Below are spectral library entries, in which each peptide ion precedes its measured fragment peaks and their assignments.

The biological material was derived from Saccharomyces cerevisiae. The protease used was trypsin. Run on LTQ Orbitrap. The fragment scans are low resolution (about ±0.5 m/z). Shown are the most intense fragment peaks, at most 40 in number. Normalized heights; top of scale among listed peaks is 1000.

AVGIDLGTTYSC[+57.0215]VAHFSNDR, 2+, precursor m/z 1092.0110
491.40 [296] (y4)
638.51 [596] (y5)
639.51 [102] (y5 isotope)
775.52 [945] (y6)
776.46 [200] (y6 isotope)
807.94 [120] (y14++)
846.52 [868] (y7)
847.55 [216] (y7 isotope)
855.77 [419]
864.46 [1000] (y15++)
865.11 [465]
922.01 [228] (y16++)
922.68 [136]
945.61 [249] (y8)
978.80 [115] (y17++)
998.76 [142]
1007.32 [597] (y18++)
1061.00 [120]
1061.78 [122]
1074.00 [527]
1074.93 [887]
1083.33 [439] (prec-H2O++)
1192.57 [790] (y10)
1193.67 [257] (y10 isotope)
1355.57 [518] (y11)
1356.67 [246] (y11 isotope)
1390.65 [112] (b14-H2O)
1456.78 [444] (y12)
1457.82 [184] (y12 isotope)
1545.85 [479] (b15)
1546.85 [254] (b15 isotope)
1557.81 [248] (y13)
1558.88 [121] (y13 isotope)
1614.73 [598] (y14)
1615.83 [304] (y14 isotope)
1692.93 [390] (b16)
1693.90 [255] (b16 isotope)
1727.84 [183] (y15)
1843.01 [165] (y16)
1844.00 [113] (y16 isotope)
Match probability: 0.99